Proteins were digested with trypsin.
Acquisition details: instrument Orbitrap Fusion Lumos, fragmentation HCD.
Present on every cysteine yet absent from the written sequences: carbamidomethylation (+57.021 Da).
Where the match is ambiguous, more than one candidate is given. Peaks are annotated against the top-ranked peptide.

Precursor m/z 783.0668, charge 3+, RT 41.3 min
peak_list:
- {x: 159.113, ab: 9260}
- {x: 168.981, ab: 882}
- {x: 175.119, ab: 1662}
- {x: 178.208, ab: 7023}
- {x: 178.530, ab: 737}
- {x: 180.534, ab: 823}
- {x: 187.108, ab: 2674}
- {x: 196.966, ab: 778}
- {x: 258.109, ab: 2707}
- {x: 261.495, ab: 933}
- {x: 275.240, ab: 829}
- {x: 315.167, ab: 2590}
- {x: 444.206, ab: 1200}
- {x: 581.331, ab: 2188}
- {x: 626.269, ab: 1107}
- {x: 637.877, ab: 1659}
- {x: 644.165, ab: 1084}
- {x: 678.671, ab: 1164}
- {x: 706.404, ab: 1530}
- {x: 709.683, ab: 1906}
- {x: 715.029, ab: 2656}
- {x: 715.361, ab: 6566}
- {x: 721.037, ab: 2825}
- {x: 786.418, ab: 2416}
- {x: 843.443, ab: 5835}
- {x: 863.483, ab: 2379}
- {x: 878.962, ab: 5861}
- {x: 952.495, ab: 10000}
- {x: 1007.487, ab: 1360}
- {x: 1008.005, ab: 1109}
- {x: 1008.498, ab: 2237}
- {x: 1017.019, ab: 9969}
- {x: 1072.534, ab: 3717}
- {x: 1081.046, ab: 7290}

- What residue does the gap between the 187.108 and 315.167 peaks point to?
  The difference is 128.059, which corresponds to glutamine (Q), residue mass 128.059.

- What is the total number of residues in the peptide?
  21 amino acid residues.

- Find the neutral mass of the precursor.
  A neutral mass of 2346.179 Da follows from (m/z − 1.00728) × 3.

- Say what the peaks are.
  175.119 [y1] | 863.483 [y8] | 581.331 [y11^2+] | 637.877 [y12^2+] | 706.404 [y13^2+] | 786.418 [y14^2+] | 843.443 [y15^2+] | 878.962 [y16^2+] | 952.495 [y17^2+] | 1017.019 [y18^2+] | 1081.046 [y19^2+] | 721.037 [y19^3+] | 187.108 [b2] | 315.167 [b3] | 444.206 [b4] | 1008.005 [y18-H2O^2+] | 1008.498 [y18-NH3^2+] | 1072.534 [y19-NH3^2+] | 159.113 [a2] | 258.109 [int. QE]

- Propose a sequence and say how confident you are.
  SVQEFANCHLARAPNHAVVAR
Conf.: 99%
Also possible: n/a